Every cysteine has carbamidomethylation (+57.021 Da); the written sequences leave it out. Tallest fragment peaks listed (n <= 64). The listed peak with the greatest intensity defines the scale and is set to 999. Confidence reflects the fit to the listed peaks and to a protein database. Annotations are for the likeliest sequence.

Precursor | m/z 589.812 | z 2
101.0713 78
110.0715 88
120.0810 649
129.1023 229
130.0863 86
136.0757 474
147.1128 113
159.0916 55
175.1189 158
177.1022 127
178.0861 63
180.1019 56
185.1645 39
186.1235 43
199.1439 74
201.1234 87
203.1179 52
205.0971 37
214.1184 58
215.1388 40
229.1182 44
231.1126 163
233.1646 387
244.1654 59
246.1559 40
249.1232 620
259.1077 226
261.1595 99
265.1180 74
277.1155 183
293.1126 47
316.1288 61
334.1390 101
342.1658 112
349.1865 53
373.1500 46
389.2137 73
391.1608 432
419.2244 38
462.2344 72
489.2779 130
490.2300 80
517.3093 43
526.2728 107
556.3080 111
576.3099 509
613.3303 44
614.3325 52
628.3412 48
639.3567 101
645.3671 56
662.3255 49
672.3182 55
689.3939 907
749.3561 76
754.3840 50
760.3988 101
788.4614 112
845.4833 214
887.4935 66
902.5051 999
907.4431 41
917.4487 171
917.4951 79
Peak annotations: 175.1189 y1 +R; 489.2779 y5; 576.3099 y6 +S; 689.3939 y7 +L; 788.4614 y8 +V; 845.4833 y9 +G; 902.5051 y10 +G; 277.1155 b2 +[+42.0106]-AY; 334.1390 b3 +G; 391.1608 b4 +G; 490.2300 b5 +V; 259.1077 b2-H2O; 316.1288 b3-H2O; 373.1500 b4-H2O; 249.1232 a2; 462.2344 a5; 201.1234 internal-LS; 214.1184 internal-GGV; 136.0757 Imm-Y
Candidates, best first:
1) [+42.0106]-AYGGVLSGSAVR (0.70)
Neutral mass: 1177.609 Da

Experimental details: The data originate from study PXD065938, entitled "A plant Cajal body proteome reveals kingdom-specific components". The analysed material came from Nicotiana benthamiana. Sample conditions: material: leaf; extract: streptavidin-enriched biotinylated proteins; treatment: biotin labelling; method: Q Exactive HF, top7; pooled peak list. The protease here was trypsin. The peak lists were processed by MaxQuant, which moves fragments of known charge to their 1+ m/z.